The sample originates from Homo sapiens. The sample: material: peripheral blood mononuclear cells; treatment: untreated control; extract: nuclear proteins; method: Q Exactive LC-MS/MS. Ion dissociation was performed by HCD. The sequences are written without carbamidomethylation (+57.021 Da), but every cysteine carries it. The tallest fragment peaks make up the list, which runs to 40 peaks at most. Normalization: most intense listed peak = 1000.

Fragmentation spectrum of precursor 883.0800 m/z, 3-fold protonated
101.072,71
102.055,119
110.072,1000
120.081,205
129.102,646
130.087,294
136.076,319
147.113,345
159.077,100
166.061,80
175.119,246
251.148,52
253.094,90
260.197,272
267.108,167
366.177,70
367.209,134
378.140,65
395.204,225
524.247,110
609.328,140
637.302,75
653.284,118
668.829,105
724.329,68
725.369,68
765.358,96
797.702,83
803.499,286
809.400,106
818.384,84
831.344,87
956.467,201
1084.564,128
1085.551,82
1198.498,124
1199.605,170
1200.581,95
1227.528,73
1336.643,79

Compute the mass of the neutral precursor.
M = (m/z − 1.00728) × 3 = 2646.218 Da.

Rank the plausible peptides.
TGVHEEATEEDIHDKFAEYGEIK (99%)

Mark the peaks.
y1 +K 147.113; y2 +I 260.197; y5 +YGE 609.328; y7 +AE 809.400; y8 +F 956.467; y9 +K 1084.564; y10 +D 1199.605; y11 +H 1336.643; y11++ 668.829; y12++ +I 725.369; b2 +TG 159.077; b4 +VH 395.204; b5 +E 524.247; b6 +E 653.284; b7 +A 724.329; b11 1198.498; y1-H2O 129.102; y1-NH3 130.087; a4 367.209; int(IH) 251.148; int(HD) 253.094; int(HE) 267.108; int(VHE) 366.177; immonium E 102.055; immonium H 110.072; immonium F 120.081; immonium Y 136.076

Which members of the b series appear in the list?
b2, b4, b5, b6, b7 and b11.

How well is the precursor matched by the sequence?
Theoretical m/z = 883.0768, thus error = +3.6 ppm.